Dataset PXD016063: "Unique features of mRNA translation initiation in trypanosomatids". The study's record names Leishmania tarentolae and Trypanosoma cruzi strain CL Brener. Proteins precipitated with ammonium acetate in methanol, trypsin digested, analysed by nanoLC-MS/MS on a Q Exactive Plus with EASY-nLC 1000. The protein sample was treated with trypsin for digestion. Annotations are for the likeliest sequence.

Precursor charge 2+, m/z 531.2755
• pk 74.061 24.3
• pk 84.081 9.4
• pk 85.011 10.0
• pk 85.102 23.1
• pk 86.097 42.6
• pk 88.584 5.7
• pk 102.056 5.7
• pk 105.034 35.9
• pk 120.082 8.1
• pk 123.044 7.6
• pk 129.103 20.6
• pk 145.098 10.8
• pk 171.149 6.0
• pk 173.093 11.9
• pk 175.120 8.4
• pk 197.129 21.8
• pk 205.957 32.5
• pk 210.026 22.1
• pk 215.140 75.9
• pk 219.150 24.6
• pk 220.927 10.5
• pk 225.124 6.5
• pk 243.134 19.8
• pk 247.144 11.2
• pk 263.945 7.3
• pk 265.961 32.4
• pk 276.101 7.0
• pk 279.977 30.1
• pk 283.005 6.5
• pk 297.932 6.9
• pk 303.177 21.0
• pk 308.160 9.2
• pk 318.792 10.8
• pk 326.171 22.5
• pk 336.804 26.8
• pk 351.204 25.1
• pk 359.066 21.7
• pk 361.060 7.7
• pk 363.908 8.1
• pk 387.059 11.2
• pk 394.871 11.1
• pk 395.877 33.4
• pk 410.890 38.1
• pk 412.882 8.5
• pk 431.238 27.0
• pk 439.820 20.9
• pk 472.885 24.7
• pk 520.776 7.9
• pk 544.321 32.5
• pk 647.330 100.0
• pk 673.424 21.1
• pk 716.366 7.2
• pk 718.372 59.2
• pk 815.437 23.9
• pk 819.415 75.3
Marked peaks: immonium T at 74.061; immonium L/I at 86.097; a1 at 102.056; int. TA-CO at 145.098; int. TA at 173.093; y1 at 175.120; a2 at 215.140; b2-H2O at 225.124; b2 at 243.134; int. TAC at 276.101; y2 at 303.177; b3-H2O at 326.171; y3 at 431.238; y4 at 544.321; y5 at 647.330; y6 at 718.372; y7 at 819.415
Peptide call: ELTACLQQR
P(correct): 98%
Other contenders: none found
Modified residues: none
Elemental formula: C43H76N14O15S
Monoisotopic mass: 1060.5335 Da
Error: +2.7 ppm
Precursor neutral mass: 1060.536 Da
Order not shown by the fragments: E1-L2